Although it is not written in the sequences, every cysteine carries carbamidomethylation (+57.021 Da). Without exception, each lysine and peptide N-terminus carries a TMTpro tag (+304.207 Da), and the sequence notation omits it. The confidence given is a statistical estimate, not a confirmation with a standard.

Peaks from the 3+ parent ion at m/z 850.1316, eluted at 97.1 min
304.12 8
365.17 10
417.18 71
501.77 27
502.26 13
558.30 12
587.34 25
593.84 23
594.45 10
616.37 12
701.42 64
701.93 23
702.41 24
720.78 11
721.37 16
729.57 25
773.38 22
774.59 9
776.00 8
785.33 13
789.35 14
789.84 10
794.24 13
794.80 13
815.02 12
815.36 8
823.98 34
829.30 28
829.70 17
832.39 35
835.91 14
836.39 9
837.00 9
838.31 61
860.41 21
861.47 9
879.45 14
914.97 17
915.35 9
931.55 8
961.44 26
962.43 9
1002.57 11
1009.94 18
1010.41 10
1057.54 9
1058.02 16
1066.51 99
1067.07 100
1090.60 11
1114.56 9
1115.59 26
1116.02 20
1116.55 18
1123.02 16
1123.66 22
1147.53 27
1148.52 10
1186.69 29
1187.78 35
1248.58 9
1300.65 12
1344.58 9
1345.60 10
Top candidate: VVLLSDALANTGETSADGILER - firm
Calculated mass: 2547.3717 Da; Precursor error: +0.5 ppm; Matched intensity: 50%; Organism: Streptomyces formicae; Stretches of unproven order: V1-L3, S5-D6, A16-D17
Peak identities:
| m/z | ion |
|---|---|
| 1067.07 | b19²⁺ |
| 417.18 | y3 |
| 701.42 | b11²⁺ |
| 1187.78 | b21²⁺ |
| 1186.69 | b9 |
| 1147.53 | y11 |
| 961.44 | y9 |
| 1115.59 | b8 |
| 729.57 | b4 |
| 587.34 | y5 |
| 773.38 | y7 |
| 860.41 | y8 |
| 1009.94 | b18²⁺ |
| 914.97 | b16-H2O²⁺ |
| 1123.02 | b20²⁺ |
| 835.91 | b14-H2O²⁺ |
| 879.45 | b15-H2O²⁺ |
| 616.37 | b3 |
| 1090.60 | y10 |
| 1002.57 | b7 |
| 1345.60 | y13-NH3 |
| 1148.52 | y11 M+1 |
| 1248.58 | y12 |
| 1057.54 | b19-H2O²⁺ |
| 1344.58 | y13-H2O |
| 962.43 | y9 M+1 |
| 861.47 | y8 M+1 |
| 931.55 | b6 |
| 304.12 | y2 |

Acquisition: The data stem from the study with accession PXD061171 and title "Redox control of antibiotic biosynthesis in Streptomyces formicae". Source species: Streptomyces formicae. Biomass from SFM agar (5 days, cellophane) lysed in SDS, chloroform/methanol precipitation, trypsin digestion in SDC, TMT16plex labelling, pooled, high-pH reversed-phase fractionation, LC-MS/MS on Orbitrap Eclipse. Experimental condition: material: whole-cell biomass; medium: SFM agar; time: 5 days growth. Digestion: trypsin. Instrument: Orbitrap Eclipse; fragmentation: CID. Fragment tolerance: 0.5 m/z.